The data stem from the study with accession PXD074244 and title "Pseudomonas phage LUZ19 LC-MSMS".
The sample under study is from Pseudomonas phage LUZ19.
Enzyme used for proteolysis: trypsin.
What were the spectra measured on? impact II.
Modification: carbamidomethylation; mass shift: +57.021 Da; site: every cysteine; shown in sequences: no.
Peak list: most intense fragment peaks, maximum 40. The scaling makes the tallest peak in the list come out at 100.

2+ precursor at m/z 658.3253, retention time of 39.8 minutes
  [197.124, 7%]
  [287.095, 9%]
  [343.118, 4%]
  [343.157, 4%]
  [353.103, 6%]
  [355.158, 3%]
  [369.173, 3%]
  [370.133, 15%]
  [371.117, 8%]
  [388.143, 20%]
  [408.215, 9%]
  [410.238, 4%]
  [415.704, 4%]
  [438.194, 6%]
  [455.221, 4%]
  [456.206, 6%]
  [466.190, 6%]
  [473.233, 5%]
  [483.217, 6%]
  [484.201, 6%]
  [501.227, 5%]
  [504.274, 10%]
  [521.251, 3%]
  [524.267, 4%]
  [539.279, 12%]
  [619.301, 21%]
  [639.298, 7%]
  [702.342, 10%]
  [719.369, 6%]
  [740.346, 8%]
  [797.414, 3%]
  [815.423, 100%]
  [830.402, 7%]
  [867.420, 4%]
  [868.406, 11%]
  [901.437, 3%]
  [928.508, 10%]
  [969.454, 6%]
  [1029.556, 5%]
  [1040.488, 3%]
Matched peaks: b3 287.10; int PVDG 369.17; b4-H2O 370.13; b4-NH3 371.12; b4 388.14; y9^2 408.22; a5 473.23; b5-H2O 483.22; b5-NH3 484.20; b5 501.23; y6 504.27; y7 619.30; y9-H2O 797.41; y9 815.42; y10 928.51; y11 1029.56
Sequences that fit:
- NGDTLPVDGGGSVK (probable)
Calculated mass: 1314.6416 Da
Error: -4.2 ppm
Taxon: Pseudomonas phage